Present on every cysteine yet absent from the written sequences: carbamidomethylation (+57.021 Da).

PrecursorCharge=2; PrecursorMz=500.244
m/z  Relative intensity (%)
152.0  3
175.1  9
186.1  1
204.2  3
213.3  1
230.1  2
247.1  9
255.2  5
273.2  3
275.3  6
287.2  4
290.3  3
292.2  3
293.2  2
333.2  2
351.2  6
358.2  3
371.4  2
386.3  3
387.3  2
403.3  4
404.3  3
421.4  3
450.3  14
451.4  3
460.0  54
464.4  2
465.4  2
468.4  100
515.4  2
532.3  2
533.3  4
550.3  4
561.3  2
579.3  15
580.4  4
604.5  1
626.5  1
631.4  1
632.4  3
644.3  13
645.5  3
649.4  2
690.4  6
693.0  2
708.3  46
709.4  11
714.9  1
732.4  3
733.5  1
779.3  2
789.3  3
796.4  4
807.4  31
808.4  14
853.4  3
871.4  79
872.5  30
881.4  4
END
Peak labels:
871.4 → y(7)
708.3 → y(6)
872.5 → y(7)+i
579.3 → y(5)
450.3 → y(4)
709.4 → y(6)+i
351.2 → y(3)
275.3 → b(2)-NH3
690.4 → y(6)-H2O
533.3 → b(4)-NH3
403.3 → b(3)-H2O
580.4 → y(5)+i
550.3 → b(4)
796.4 → b(6)
204.2 → y(2)
292.2 → b(2)
451.4 → y(4)+i
290.3 → y(5)(2+)
333.2 → y(3)-H2O
561.3 → y(5)-H2O
532.3 → b(4)-H2O
649.4 → b(5)
186.1 → y(2)-H2O
Interpretation: KYEEVM(ox)GK
Confidence in the match: 0.99
Lower-ranked matches: none
PTMs: oxidation on M6 | Calculated monoisotopic mass: 998.4743 Da | Matched intensity: 46% | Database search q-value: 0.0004 | From protein: tRNA (guanine-N(7)-)-methyltransferase (trmB, O34522) | Taxon: Bacillus subtilis | Order not shown by the fragments: G7-K8

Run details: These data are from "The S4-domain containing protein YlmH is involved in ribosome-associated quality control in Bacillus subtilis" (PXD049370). The sample comes from Bacillus subtilis subsp. subtilis str. 168. Sample conditions: strain: 168; material: cells; medium: LB; extract: anti-FLAG affinity pull-down, in-gel tryptic digest. Protease used: trypsin. The measurements were made on Q Exactive Plus. Expect fragment mass errors of up to 0.5 m/z.